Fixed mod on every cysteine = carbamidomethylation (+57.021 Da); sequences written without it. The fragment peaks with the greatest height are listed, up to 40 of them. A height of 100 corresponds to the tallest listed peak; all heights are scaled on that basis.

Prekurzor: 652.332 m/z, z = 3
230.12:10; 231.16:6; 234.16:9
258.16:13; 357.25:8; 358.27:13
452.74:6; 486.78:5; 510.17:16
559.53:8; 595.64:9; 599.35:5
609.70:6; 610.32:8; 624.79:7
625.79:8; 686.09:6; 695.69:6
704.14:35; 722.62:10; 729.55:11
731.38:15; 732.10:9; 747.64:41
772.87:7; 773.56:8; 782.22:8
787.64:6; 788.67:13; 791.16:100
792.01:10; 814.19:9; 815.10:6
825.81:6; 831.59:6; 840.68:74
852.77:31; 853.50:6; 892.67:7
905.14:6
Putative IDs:
#1 QFVSSSTTVNRGGSAIESK - 0.99
Formula: C81H135N25O31
Calculated monoisotopic mass: 1953.9756 Da
Bonds covered: 9 of 18
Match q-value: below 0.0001
From protein: Fibrinogen alpha chain (FGA, P02672)
Position in protein: 550-568
Measured neutral mass: 1953.974 Da
Order not shown by the fragments: Q1-F2, S6-T7, R11-E17, S18-K19
Assignments: 234.16: y2 | 258.16: b2-H2O | 357.25: b3-H2O | 358.27: b3-NH3 | 452.74: y9^2 | 510.17: y10^2 | 559.53: y11^2 | 595.64: b11-H2O^2 or b11-NH3^2 | 610.32: y12^2 | 704.14: y14^2 | 731.38: y8-NH3 or b15-H2O^2 | 747.64: y15^2 | 791.16: y16^2 | 831.59: y17-H2O^2 | 840.68: y17^2

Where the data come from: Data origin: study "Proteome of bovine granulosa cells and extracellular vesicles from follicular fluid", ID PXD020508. Source organism: Bos taurus. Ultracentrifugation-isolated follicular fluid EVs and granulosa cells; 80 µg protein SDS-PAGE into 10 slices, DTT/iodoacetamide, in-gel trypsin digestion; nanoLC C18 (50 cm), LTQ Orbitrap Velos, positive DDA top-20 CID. Sample conditions: material: follicular fluid extracellular vesicles; setting: small antral follicles 3-6 mm; extract: SDS-PAGE 10 bands, in-gel trypsin digest. Proteolysis was carried out with trypsin. Tandem mass spectra were obtained on LTQ Orbitrap Velos. The fragment scans are low resolution (about ±0.5 m/z).